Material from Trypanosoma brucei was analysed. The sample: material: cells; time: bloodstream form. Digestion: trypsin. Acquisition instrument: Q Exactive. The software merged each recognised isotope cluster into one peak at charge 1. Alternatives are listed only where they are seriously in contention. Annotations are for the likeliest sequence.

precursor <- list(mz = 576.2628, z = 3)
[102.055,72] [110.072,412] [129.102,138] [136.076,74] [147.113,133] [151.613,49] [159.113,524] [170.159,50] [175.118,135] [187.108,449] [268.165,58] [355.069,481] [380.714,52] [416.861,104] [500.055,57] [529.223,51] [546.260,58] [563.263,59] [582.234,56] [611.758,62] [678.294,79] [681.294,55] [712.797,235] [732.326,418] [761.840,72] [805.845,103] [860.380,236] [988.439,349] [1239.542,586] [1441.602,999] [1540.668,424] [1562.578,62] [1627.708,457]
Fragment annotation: 175.118 = y1, 546.260 = y4, 732.326 = y6, 860.380 = y7, 988.439 = y8, 1239.542 = y11, 1441.602 = y13, 1540.668 = y14, 1627.708 = y15, 187.108 = b2, 712.797 = b14^2, 611.758 = y11-17^2, 761.840 = y14-18^2, 805.845 = y15-17^2, 268.165 = b3-18, 159.113 = a2, 102.055 = immonium E, 110.072 = immonium H
Peptide call: VSVSDGGHQQGEENQR
Reliability: near certain, 99%
Alternative assignments: n/a
Modifications: none
Chemical formula: C67H107N25O29
Monoisotopic mass: 1725.7667 Da
Precursor error: -0.0 ppm
Intensity explained: 79%
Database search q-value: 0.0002
Protein match: Uncharacterized protein (Tb10.70.4780, Q38BV9)
Protein positions: 610-625
Species: Trypanosoma brucei
Observed mass: 1725.767 Da